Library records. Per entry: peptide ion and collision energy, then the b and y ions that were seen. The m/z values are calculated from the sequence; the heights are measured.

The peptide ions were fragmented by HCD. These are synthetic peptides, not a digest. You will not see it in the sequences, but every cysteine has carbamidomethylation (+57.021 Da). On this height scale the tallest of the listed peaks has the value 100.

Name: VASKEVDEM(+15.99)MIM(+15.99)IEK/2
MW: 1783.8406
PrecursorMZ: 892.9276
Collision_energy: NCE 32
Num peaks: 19
147.113 50 y1
171.113 22 b2
258.145 56 b3
276.155 44 y2
386.240 17 b4
389.239 44 y3
515.282 100 b5
536.275 50 y4
614.351 67 b6
698.811 11 b12++
729.378 44 b7
764.359 17 y12++
807.875 67 y13++
927.435 22 y7
1005.456 17 b9
1056.477 39 y8
1171.504 72 y9
1270.573 39 y10
1399.615 22 y11

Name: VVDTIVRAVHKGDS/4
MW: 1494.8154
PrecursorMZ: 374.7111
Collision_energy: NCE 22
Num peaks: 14
106.050 4 y1
199.144 17 b2
272.130 3 y5++
361.209 4 y10+++
394.891 18 y11+++
406.193 8 y4
433.233 97 y12+++
435.233 7 y8++
466.256 53 y13+++
484.767 62 y9++
541.309 97 y10++
543.252 12 y5
591.833 94 y11++
649.347 100 y12++

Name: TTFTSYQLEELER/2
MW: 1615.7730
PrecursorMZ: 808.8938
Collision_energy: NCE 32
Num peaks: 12
175.119 57 y1
203.103 54 b2
304.162 16 y2
417.246 18 y3
546.288 50 y4
675.331 43 y5
788.415 73 y6
916.473 77 y7
1079.537 81 y8
1166.569 100 y9
1267.616 69 y10
1414.685 42 y11

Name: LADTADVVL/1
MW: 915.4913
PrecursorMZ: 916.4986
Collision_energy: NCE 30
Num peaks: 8
185.128 15 b2
231.170 7 y2
300.155 40 b3
401.203 35 b4
472.240 21 b5
587.267 100 b6
686.336 66 b7
785.404 7 b8

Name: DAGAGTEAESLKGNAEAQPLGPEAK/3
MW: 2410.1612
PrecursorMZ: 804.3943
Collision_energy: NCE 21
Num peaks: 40
147.113 2 y1
187.071 18 b2
218.150 4 y2
244.093 44 b3
315.130 47 b4
356.205 13 y7++
372.151 13 b5
420.235 4 y8++
444.245 7 y4
455.753 4 y9++
473.199 13 b6
501.267 16 y5
555.793 2 y11++
602.242 13 b7
614.351 2 y6
641.325 4 y13++
651.302 7 b14++
673.279 7 b8
686.821 11 b15++
705.373 11 y14++
711.404 100 y7
751.342 18 b16++
761.915 9 y15++
786.860 22 b17++
802.321 9 b9
839.462 16 y8
850.890 33 b18++
869.952 24 y17++
905.471 40 y18++
910.499 24 y9
955.958 4 b20++
969.992 38 y19++
1002.437 4 b11
1020.516 24 y20++
1039.542 9 y10
1049.027 87 y21++
1084.545 11 y22++
1110.579 4 y11
1113.056 20 y23++
1281.643 4 y13

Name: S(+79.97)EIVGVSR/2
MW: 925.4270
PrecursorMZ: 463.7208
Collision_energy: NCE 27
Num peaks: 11
175.119 3 y1
259.158 1 y5++
262.151 7 y2
297.048 5 b2
315.700 4 y6++
361.219 4 y3
410.132 14 b3
418.241 64 y4
517.309 100 y5
630.393 20 y6
759.436 3 y7

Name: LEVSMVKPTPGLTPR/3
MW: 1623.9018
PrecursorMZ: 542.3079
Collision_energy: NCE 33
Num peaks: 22
175.119 10 y1
243.134 77 b2
272.172 3 y2
320.692 13 y6++
342.202 6 b3
373.219 5 y3
419.743 3 y8++
429.234 1 b4
483.790 22 y9++
486.303 2 y4
533.324 5 y10++
543.325 10 y5
560.275 2 b5
598.845 9 y11++
640.378 24 y6
642.361 45 y12++
691.895 47 y13++
741.425 8 y7
756.416 16 y14++
838.478 100 y8
966.573 17 y9
1065.641 4 y10